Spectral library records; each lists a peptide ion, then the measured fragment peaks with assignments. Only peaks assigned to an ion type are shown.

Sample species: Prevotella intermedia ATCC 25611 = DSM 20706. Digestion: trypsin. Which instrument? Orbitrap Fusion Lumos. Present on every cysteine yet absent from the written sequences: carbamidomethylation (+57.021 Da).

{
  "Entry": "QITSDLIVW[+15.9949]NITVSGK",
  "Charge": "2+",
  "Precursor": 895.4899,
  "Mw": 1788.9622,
  "mass_to_charge": [101.071, 129.102, 147.113, 186.124, 204.134, 214.155, 224.139, 225.123, 242.150, 286.104, 291.166, 304.114, 325.188, 326.171, 343.197, 390.235, 417.199, 491.283, 527.247, 528.232, 545.256, 604.365, 640.332, 641.319, 658.342, 718.408, 753.412, 771.423, 852.482, 902.474, 920.484, 1019.554],
  "relInt": [7, 25, 11, 6, 8, 77, 11, 7, 24, 12, 34, 27, 7, 33, 9, 16, 11, 32, 18, 29, 7, 9, 17, 12, 11, 12, 11, 6, 9, 100, 21, 24],
  "label": ["a1", "y1-18", "y1", "y2-18", "y2", "a2", "b2-18", "b2-17", "b2", "int TSD-18", "y3", "int TSD", "b3-18", "b3-17", "b3", "y4", "int ITSD", "y5", "b5-18", "b5-17", "b5", "y6", "b6-18", "b6-17", "b6", "y7", "b7-18", "b7", "b8-18", "y8-18", "y8", "y9"]
}
P(correct): 90%

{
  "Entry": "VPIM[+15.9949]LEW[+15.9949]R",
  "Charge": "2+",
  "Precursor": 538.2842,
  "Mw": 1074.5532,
  "mass_to_charge": [86.097, 169.135, 175.120, 183.150, 197.130, 211.146, 358.183, 377.196, 440.225, 456.754, 488.754, 506.241, 506.285, 619.325, 702.363, 766.362, 815.447, 879.447, 912.502, 976.502],
  "relInt": [22, 16, 10, 40, 19, 20, 12, 18, 6, 34, 100, 10, 3, 23, 37, 47, 25, 32, 14, 14],
  "label": ["L/I immonium", "a2", "y1", "int PI-28", "b2", "int PI", "int PIM[+15.9949]", "y2", "y6^2", "y7-64^2", "y7^2", "y3", "parent-64^2", "y4", "y5-64", "y5", "y6-64", "y6", "y7-64", "y7"]
}
P(correct): 90%

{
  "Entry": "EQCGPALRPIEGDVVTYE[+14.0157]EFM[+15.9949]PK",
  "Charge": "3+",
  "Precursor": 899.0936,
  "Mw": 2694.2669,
  "mass_to_charge": [120.080, 129.102, 130.086, 133.043, 136.076, 147.113, 226.155, 240.098, 241.082, 244.166, 258.108, 327.203, 391.201, 400.129, 420.177, 457.151, 474.272, 512.236, 538.271, 603.312, 625.241, 646.316, 667.314, 746.373, 810.372, 894.425, 909.437, 912.437, 973.433, 1010.485, 1074.484, 1104.559, 1107.572, 1109.553, 1139.575, 1173.552, 1187.588, 1219.603, 1405.654, 1423.662, 1504.720],
  "relInt": [32, 49, 12, 39, 65, 25, 18, 53, 25, 100, 35, 23, 33, 33, 14, 24, 18, 21, 32, 11, 24, 45, 22, 29, 48, 34, 30, 15, 47, 64, 69, 15, 25, 33, 24, 29, 31, 32, 88, 38, 22],
  "label": ["F immonium", "y1-18", "y1-17", "C(cam) immonium", "Y immonium", "y1", "y2-18", "b2-18", "b2-17", "y2", "b2", "y3-64", "y3", "b3-18", "int E[+14.0157]EF", "b4-18", "y4-64", "int PIEGD", "y4", "y5-64", "b6-18", "b12-17^2", "y5", "y6-64", "y6", "b8-18", "y7-64", "b8", "y7", "y8-64", "y8", "b10-18", "y20-64^2", "y9-64", "y20^2", "y9", "y21-64^2", "y21^2", "b13-18", "b13", "b14-18"]
}
P(correct): 85%

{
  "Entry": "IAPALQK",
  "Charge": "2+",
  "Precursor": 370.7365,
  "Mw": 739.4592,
  "mass_to_charge": [70.065, 84.044, 84.080, 86.096, 101.071, 129.102, 130.086, 141.102, 147.112, 157.133, 169.097, 185.128, 240.134, 242.150, 257.161, 258.145, 270.162, 275.171, 278.676, 282.181, 313.187, 353.219, 388.255, 410.239, 459.293, 556.346, 627.383],
  "relInt": [24, 5, 20, 100, 9, 47, 13, 13, 17, 40, 34, 16, 11, 8, 12, 16, 3, 15, 23, 14, 5, 5, 15, 7, 20, 25, 4],
  "label": ["P immonium", "Q-17 immonium", "K-17 immonium", "L/I immonium", "Q immonium", "y1-18", "y1-17", "int AP-28", "y1", "a2", "int AP", "b2", "int APA", "int LQ", "y2-18", "y2-17", "y5-17^2", "y2", "y5^2", "b3", "int ALQ", "b4", "y3", "int PALQ", "y4", "y5", "y6"]
}
P(correct): 99%